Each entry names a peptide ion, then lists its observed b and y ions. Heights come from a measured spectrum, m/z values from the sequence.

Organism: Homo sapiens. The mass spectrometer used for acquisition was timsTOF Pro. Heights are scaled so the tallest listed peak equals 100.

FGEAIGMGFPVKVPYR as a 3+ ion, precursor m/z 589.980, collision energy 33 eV
334.140 35 b3
405.177 35 b4
429.763 69 y7 2+
435.235 55 y3
503.298 34 y8 2+
531.808 38 y9 2+
534.303 43 y4
597.329 38 y10 2+
625.839 55 y11 2+
662.398 56 y5
682.381 43 y12 2+
717.900 50 y13 2+
761.467 41 y6
763.344 38 b8
810.932 43 y15 2+
858.520 100 y7
1005.588 30 y8
1062.609 20 y9
1250.671 21 y11

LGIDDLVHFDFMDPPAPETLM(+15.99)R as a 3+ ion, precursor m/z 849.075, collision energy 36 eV
435.238 42 y3
514.251 100 b5
514.266 61 y9 2+
571.779 49 y10 2+
636.817 52 b11 2+
665.329 46 y5
759.850 78 b13 2+
762.381 27 y6
833.419 39 y7
892.422 11 b16 2+
930.471 41 y8
1027.524 33 y9
1125.557 24 b10
1142.551 22 y10
1272.626 44 b11
1403.666 36 b12
1518.693 39 b13

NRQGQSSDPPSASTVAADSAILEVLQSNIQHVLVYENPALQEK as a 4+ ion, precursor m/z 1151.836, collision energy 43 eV
404.214 60 y3
517.298 30 y4
685.388 31 y6
758.354 68 b7
770.412 43 y13 2+
799.431 91 y7
834.441 82 y14 2+
928.473 66 y8
991.521 100 y17 2+
1091.537 62 y9
1112.092 81 y19 2+
1226.148 52 y21 2+
1282.690 45 y22 2+
1339.232 63 y23 2+
1374.750 70 y24 2+

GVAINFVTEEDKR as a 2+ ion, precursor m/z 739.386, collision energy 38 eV
228.134 27 b3
303.214 27 y2
341.218 17 b4
418.241 35 y3
455.261 32 b5
547.283 30 y4
602.330 34 b6
676.326 4 y5
701.398 31 b7
777.374 100 y6
876.442 27 y7
931.488 24 b9
1023.511 47 y8
1137.553 25 y9
1250.638 28 y10
1321.675 20 y11

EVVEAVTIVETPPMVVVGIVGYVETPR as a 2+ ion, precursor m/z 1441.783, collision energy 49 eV
272.172 49 y2
373.219 45 y3
502.262 31 y4
528.266 35 b5
601.330 25 y5
627.335 54 b6
728.383 32 b7
764.394 26 y6
821.415 20 y7
841.467 79 b8
920.484 21 y8
940.535 100 b9
1033.568 17 y9
1069.578 28 b10
1090.589 10 y10
1170.625 26 b11
1189.658 24 y11
1267.678 7 b12

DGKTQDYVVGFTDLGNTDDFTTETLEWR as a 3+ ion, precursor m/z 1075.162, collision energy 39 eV
490.241 100 y3
603.325 71 y4
704.373 37 y5
713.828 75 b13 2+
770.370 67 b14 2+
833.415 33 y6
855.902 64 b16 2+
907.416 18 b8
934.463 80 y7
963.939 89 b18 2+
1006.484 18 b9
1007.455 77 y17 2+
1035.510 89 y8
1094.987 61 b20 2+
1196.035 45 b22 2+
1210.574 9 b11
1290.100 42 y22 2+
1297.606 46 y10

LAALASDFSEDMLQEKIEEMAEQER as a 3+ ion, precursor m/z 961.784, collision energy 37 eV
256.166 97 b3
440.287 44 b5
631.806 92 y10 2+
632.300 20 y5
642.346 63 b7
763.340 46 y6
789.414 18 b8
876.446 90 b9
939.932 100 y15 2+
1004.454 80 y16 2+
1121.504 78 y18 2+
1179.017 92 y19 2+
1222.533 53 y20 2+
1258.052 65 y21 2+
1314.594 83 y22 2+
1350.112 61 y23 2+

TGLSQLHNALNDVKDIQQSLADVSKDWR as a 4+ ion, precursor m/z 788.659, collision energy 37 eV
346.180 35 y5 2+
361.198 49 y2
369.201 7 b7 2+
461.741 74 b9 2+
476.225 34 y3
588.804 98 y10 2+
604.320 78 y4
632.818 83 b12 2+
682.352 67 b13 2+
691.352 100 y5
716.863 83 y12 2+
737.394 41 b7
803.913 66 b15 2+
830.918 74 y14 2+
851.437 37 b8
860.455 39 b16 2+
905.448 68 y7
922.474 33 b9
924.484 63 b17 2+
944.500 48 y16 2+
976.485 36 y8
988.513 74 b18 2+
1002.013 44 y17 2+
1032.029 10 b19 2+
1035.558 28 b10
1059.035 53 y18 2+
1089.569 58 y9
1115.577 47 y19 2+
1149.601 50 b11
1181.604 38 b22 2+
1264.628 26 b12

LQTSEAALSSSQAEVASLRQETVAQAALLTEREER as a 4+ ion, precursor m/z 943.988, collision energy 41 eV
430.230 65 b4
559.272 65 b5
630.309 44 b6
701.346 53 b7
793.928 93 y14 2+
858.450 100 y15 2+
988.495 8 b10

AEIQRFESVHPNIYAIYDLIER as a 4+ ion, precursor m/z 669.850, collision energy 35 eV
323.182 43 y5 2+
417.246 49 y3
530.330 54 y4
645.357 91 y5
647.831 59 b11 2+
704.852 100 b12 2+
761.394 60 b13 2+
808.420 65 y6
842.926 96 b14 2+
878.444 59 b15 2+
921.504 75 y7
1060.542 53 b9
1074.031 45 b18 2+
1155.604 57 y9
1197.601 15 b10